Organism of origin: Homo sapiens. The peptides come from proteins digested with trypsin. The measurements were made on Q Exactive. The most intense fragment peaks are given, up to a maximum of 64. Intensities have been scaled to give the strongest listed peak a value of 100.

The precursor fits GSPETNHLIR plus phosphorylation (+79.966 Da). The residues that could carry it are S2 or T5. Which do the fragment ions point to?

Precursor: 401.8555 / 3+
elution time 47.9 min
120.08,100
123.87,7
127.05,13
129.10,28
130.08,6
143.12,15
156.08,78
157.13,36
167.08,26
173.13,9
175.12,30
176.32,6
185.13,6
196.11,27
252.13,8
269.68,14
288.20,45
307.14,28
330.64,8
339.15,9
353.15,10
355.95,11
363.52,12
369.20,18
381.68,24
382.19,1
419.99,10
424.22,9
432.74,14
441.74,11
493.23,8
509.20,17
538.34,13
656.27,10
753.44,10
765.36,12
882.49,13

The modification is on S2: GS[+79.9663]PETNHLIR. Checked against y7++ at 441.74, y6 at 753.44 and y7 at 882.49: S2 fits, no fit for T5.

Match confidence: almost certain
Peak labels: b2-H3PO4 (127.05); y1 (175.12); y4++ (269.68); y2 (288.20); b7-H3PO4++ (353.15); precursor-H3PO4+++ (369.20); y7-H2O++ (432.74); y7++ (441.74); y4 (538.34); y6 (753.44); y7 (882.49)